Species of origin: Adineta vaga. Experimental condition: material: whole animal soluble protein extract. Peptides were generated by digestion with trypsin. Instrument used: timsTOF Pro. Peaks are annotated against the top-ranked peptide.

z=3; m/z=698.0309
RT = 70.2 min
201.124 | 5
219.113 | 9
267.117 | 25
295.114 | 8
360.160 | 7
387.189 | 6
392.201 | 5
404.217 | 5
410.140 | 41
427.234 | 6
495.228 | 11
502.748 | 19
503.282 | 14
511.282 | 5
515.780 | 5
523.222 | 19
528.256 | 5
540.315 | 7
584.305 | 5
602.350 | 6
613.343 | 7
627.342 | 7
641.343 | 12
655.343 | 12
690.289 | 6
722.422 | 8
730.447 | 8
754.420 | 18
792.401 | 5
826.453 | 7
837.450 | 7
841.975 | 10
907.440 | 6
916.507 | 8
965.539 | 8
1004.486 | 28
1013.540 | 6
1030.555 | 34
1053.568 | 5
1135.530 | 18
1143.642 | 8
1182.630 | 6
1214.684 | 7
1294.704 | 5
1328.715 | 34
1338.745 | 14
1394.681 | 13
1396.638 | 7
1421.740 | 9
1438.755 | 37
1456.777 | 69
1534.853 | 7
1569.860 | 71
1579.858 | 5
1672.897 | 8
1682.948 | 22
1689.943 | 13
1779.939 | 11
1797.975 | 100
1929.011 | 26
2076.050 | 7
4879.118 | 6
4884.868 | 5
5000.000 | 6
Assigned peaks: 404.217 y3, 503.282 y4, 602.350 y5, 730.447 y6, 916.507 y8, 1030.555 y9, 515.780 y9(2+), 1143.642 y10, 1214.684 y11, 1328.715 y12, 1456.777 y13, 1569.860 y14, 1682.948 y15, 841.975 y15(2+), 1797.975 y16, 1929.011 y17, 295.114 b2, 410.140 b3, 523.222 b4, 387.189 y3-NH3, 1013.540 y9-NH3, 1438.755 y13-H2O, 267.117 a2, 495.228 a4, 360.160 MDI internal
Candidates: {"YMDIIQNAINADKVVQEK": "near certain"}
PTMs: none
Molecular formula: C91H150N24O30S
Error: +1.8 ppm
Share of listed intensity explained: 64%
Bonds covered: 14 of 17
Measured neutral mass: 2091.071 Da
Order not shown by the fragments: A11-D12, Q16-K18